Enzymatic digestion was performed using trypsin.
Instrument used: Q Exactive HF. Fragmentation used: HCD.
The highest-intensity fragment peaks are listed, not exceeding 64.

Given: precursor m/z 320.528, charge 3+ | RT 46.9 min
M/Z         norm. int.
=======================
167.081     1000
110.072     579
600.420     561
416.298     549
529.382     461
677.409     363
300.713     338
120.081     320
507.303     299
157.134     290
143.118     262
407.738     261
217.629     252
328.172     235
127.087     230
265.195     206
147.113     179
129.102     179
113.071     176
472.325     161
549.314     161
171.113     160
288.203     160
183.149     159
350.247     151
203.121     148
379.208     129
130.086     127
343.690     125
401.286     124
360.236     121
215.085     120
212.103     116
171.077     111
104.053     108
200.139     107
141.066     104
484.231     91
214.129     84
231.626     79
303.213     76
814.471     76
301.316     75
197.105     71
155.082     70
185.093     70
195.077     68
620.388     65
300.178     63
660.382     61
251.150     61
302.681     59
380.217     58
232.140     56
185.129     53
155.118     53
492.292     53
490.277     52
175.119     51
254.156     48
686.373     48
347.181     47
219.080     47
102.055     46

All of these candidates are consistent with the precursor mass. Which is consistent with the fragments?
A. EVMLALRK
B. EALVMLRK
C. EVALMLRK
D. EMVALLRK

Candidate D.

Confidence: 0.99
Ion assignments: y5 at 600.42; y3 at 416.30; y4 at 529.38; y5++ at 300.71; y4++ at 265.20; y1 at 147.11; y1-H2O at 129.10; y6++ at 350.25; y1-NH3 at 130.09; imm. M at 104.05; y3-NH3++ at 200.14; y2 at 303.21; a1 at 102.06